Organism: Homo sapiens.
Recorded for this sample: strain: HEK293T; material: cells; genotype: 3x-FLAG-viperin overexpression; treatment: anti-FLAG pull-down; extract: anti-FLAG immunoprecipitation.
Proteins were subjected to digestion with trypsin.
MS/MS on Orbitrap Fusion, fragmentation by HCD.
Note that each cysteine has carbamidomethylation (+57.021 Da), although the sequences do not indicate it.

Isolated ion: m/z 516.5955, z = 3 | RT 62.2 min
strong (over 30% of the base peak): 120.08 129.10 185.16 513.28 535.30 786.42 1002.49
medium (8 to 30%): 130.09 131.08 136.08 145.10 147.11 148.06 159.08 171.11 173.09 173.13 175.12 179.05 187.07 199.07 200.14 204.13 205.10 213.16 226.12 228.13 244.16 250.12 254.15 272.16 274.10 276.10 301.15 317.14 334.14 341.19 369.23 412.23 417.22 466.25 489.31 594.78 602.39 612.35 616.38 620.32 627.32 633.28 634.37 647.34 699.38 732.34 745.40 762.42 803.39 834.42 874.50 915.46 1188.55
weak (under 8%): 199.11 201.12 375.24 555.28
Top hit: LVFGESESSVTAHGK, near certain
Mods: none
Elemental formula: C67H106N18O24
Precursor mass error: +1.2 ppm
Cleavages seen: 12 of 14
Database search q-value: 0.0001
Precursor neutral mass: 1546.765 Da
Order not shown by the fragments: L1-V2, G4-E5
Identified fragments: 120.08 immonium F | 129.10 y1-H2O | 130.09 y1-NH3 | 147.11 y1 | 185.16 a2 | 204.13 y2 | 213.16 b2 | 254.15 VTA-H2O internal | 272.16 VTA internal | 274.10 GES internal | 341.19 y3 | 412.23 y4 | 513.28 y5 | 594.78 y12++ | 612.35 y6 | 699.38 y7 | 786.42 y8 | 915.46 y9 | 1002.49 y10 | 1188.55 y12